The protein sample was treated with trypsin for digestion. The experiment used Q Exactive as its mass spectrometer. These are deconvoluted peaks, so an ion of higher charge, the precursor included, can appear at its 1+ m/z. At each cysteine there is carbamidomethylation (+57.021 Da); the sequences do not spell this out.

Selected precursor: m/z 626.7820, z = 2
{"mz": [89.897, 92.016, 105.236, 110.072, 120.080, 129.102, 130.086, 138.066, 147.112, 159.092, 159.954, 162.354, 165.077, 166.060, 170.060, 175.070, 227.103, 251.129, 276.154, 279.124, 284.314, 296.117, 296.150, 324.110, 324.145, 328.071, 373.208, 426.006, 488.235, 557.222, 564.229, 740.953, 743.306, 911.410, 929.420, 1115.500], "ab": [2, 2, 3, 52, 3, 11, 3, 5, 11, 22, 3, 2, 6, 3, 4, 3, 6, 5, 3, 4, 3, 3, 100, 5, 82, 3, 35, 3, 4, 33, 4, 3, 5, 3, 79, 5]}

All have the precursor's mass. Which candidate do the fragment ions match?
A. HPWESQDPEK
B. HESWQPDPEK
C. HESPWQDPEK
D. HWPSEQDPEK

It is D, HWPSEQDPEK. Count of matched b and y ions: 5 for A, 5 for B, 5 for C and 7 for D.

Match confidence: confident
Ions assigned: 110.072 is Imm-H, 129.102 is y1-H2O, 130.086 is y1-NH3, 147.112 is y1, 159.092 is Imm-W, 227.103 is int PE, 276.154 is y2, 296.150 is a2, 324.145 is b2, 373.208 is y3, 488.235 is y4, 557.222 is int PSEQD, 911.410 is y8-H2O, 929.420 is y8, 1115.500 is y9